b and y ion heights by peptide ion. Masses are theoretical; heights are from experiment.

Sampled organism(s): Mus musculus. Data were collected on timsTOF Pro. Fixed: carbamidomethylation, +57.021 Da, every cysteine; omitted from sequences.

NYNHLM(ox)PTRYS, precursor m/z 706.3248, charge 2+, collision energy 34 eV
623.315	40 y5;
642.299	87 b5;
770.350	100 y6;
789.335	40 b6;
883.434	77 y7;
1020.493	17 y8

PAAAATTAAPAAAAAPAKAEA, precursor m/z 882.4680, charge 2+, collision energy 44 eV
311.171	84 b4;
382.208	53 b5;
418.230	60 y4;
483.256	88 b6;
489.267	84 y5;
584.304	63 b7;
586.320	100 y6;
655.341	71 b8;
657.357	75 y7;
726.378	73 b9;
728.394	37 y8;
799.431	67 y9;
823.431	37 b10;
870.468	57 y10;
894.468	63 b11;
1038.558	40 y12

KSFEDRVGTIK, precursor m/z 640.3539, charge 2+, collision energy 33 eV
361.245	67 y3;
418.266	100 y4;
607.272	89 b5;
673.436	76 y6;
763.373	44 b6;
788.462	51 y7;
862.442	57 b7;
917.505	61 y8;
1020.511	86 b9;
1064.573	88 y9

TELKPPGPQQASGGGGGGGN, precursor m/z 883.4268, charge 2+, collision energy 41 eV
344.182	64 b3;
418.168	53 y6;
472.277	64 b4;
475.190	100 y7;
532.211	45 y8;
569.329	43 b5;
619.243	55 y9;
666.382	32 b6;
690.280	26 y10;
723.404	7 b7;
818.339	60 y11;
820.456	44 b8;
948.515	8 b9;
1043.450	56 y13

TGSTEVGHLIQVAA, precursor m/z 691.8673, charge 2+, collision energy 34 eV
347.156	70 b4;
388.219	46 y4;
476.199	61 b5;
575.267	47 b6;
632.289	100 b7;
769.348	92 b8;
808.468	88 y8;
882.432	46 b9;
907.536	80 y9;
995.516	20 b10;
1036.579	47 y10

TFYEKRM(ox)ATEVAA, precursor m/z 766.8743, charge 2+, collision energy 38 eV
389.203	59 y4;
412.187	54 b3;
490.251	100 y5;
541.229	29 b4;
561.288	99 y6;
669.324	63 b5;
708.323	70 y7;
825.425	71 b6;
864.424	73 y8;
972.461	79 b7;
992.519	56 y9;
1043.498	54 b8

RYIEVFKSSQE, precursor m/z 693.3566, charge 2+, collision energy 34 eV
363.151	34 y3;
450.183	54 y4;
562.298	100 b4;
578.278	32 y5;
661.367	45 b5;
725.346	19 y6;
808.435	55 b6;
936.530	22 b7;
953.457	56 y8

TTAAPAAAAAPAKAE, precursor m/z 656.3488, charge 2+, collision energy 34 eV
345.177	20 b4;
347.193	5 y3;
418.230	15 y4;
442.230	17 b5;
513.267	13 b6;
515.282	66 y5;
584.304	21 b7;
586.320	46 y6;
655.341	24 b8;
657.357	47 y7;
726.378	7 b9;
728.394	19 y8;
797.415	17 b10;
799.431	47 y9;
870.468	29 y10;
894.468	8 b11;
965.505	4 b12;
967.521	100 y11;
1038.558	21 y12

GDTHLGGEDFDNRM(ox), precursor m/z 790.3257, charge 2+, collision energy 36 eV
411.162	82 b4;
436.197	46 y3;
524.246	100 b5;
551.224	19 y4;
581.268	31 b6;
638.289	65 b7;
698.293	33 y5;
813.320	16 y6;
882.359	41 b9;
942.362	32 y7;
999.384	26 y8;
1056.405	31 y9